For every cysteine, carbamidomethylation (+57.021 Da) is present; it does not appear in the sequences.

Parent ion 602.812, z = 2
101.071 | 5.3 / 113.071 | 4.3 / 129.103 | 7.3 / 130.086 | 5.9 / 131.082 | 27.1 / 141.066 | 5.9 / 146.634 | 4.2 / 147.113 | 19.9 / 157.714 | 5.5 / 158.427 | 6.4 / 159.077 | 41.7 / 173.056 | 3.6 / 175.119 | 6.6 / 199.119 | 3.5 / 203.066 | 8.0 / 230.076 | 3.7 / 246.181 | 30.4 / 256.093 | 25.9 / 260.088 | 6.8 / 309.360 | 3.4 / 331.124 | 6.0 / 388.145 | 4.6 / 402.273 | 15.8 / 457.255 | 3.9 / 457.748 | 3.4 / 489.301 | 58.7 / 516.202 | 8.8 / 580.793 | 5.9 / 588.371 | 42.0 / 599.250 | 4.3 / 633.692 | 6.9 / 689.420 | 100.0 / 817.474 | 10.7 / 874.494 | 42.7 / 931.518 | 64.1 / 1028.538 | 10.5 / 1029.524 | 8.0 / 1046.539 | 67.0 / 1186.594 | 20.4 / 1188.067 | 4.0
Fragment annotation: y7 (689.420), y11 (1046.539), y10 (931.518), y5 (489.301), y9 (874.494), y6 (588.371), b2 (159.077), y2 (246.181), a2 (131.082), b3-H2O (256.093), y1 (147.113), y4 (402.273), y8 (817.474), y11-H2O (1028.538), b6 (516.202), internal SD (203.066), y11-NH3 (1029.524), y1-H2O (129.103), internal SDG (260.088), b4 (331.124), y1-NH3 (130.086), b2-H2O (141.066), immonium Q (101.071), b5 (388.145), b7-H2O (599.250), y10-H2O++ (457.255), internal DGG (230.076), internal DG (173.056), y10-NH3++ (457.748)
Possible sequences:
* ASDGGQTVSGVVK (confidence 99%)
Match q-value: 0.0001
Protein: Methyl-accepting chemotaxis protein III (trg, P05704)
Precursor neutral mass: 1203.609 Da
Order taken from the database: A1-S2, G10-V11

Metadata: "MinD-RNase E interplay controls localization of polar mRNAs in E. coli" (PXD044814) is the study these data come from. The sample originates from Escherichia coli. Sample conditions: strain: chi1488 (minicell-producing); material: minicells (cell poles); extract: anti-GFP pull-down of MS2-GFP-bound RNA, on-bead tryptic digest. The proteins had been digested by trypsin. Instrument: Q Exactive Plus. The software merged each recognised isotope cluster into one peak at charge 1.